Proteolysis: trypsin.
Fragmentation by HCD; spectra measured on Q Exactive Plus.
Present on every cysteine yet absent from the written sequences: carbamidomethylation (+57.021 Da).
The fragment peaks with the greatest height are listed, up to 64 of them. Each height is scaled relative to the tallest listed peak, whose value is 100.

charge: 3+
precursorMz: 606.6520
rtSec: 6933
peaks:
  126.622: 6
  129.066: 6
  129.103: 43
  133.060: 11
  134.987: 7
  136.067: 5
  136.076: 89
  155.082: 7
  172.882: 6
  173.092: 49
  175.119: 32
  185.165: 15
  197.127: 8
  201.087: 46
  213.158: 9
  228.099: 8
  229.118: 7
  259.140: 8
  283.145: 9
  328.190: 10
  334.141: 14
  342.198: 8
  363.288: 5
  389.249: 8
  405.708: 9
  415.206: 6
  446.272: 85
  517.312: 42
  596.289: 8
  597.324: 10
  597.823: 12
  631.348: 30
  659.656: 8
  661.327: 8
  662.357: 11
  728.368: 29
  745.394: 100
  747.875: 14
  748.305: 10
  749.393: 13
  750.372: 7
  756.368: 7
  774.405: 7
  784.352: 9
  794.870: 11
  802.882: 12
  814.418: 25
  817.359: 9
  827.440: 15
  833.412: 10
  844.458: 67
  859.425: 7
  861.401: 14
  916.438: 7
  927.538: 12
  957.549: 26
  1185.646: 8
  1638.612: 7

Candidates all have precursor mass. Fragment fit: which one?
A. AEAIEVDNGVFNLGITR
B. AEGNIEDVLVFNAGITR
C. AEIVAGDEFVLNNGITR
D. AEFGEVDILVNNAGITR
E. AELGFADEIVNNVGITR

D, which is AEFGEVDILVNNAGITR. How many b and y ions match? 4 for A, 6 for B, 4 for C, 12 for D and 4 for E.

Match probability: 99%
What each peak is: 745.394 is y7+, 446.272 is y4+, 844.458 is y8+, 173.092 is a2+, 201.087 is b2+, 517.312 is y5+, 175.119 is y1+, 631.348 is y6+, 728.368 is y7-NH3+, 957.549 is y9+, 185.165 is int. LV-CO, 827.440 is y8-NH3+, 334.141 is int. EFG, 861.401 is b8+, 748.305 is b7+, 213.158 is int. LV, 1185.646 is y11+, 259.140 is y2-NH3+, 389.249 is y3+, 229.118 is int. EV, 129.066 is int. AG